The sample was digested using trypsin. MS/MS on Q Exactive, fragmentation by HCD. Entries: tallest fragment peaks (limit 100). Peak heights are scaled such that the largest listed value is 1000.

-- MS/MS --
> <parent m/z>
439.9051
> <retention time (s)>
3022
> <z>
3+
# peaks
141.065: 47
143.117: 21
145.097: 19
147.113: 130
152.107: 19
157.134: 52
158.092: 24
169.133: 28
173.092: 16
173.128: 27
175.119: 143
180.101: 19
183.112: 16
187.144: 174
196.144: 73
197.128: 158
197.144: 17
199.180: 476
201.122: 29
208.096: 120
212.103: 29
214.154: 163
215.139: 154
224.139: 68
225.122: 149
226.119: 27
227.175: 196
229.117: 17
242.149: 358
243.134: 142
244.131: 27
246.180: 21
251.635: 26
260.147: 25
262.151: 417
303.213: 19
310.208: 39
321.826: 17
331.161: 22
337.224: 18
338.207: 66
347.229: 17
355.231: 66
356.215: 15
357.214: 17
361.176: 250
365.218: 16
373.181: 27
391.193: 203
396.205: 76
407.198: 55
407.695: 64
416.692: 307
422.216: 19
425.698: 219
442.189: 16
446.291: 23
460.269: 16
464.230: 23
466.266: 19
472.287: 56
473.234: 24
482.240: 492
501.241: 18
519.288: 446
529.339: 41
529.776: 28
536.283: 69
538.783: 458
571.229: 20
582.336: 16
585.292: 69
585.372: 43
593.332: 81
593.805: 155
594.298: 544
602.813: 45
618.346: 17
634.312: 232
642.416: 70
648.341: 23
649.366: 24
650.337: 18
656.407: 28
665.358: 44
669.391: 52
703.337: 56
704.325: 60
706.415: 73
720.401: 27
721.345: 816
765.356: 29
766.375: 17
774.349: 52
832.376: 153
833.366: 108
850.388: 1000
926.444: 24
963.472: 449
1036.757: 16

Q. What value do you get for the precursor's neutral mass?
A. The expression (m/z − 1.00728) × 3 evaluates to 1316.693 Da.

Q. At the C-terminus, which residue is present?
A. It is arginine (R).

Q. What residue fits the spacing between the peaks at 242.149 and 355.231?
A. The step is 113.082; leucine or isoleucine (L/I) has residue mass 113.084 and matches it.

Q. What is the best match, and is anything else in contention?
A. LQLLESDKESR
Estimated confidence: confident

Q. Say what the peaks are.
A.
158.092	y1-NH3
175.119	y1
199.180	int. LL-CO
214.154	a2
215.139	int. LE-CO
224.139	b2-H2O
225.122	b2-NH3
227.175	int. LL
242.149	b2
243.134	int. LE
251.635	y4-NH3++
260.147	y4++
262.151	y2
321.826	y8+++
331.161	int. SDK
337.224	b3-H2O
338.207	b3-NH3
355.231	b3
356.215	int. LLE
361.176	y6++
373.181	y3-H2O
391.193	y3
416.692	y7-H2O++
425.698	y7++
473.234	y8-H2O++
482.240	y8++
519.288	y4
529.776	y9-H2O++
538.783	y9++
593.805	y10-H2O++
594.298	y10-NH3++
602.813	y10++
634.312	y5
703.337	y6-H2O
704.325	y6-NH3
721.345	y6
832.376	y7-H2O
833.366	y7-NH3
850.388	y7
963.472	y8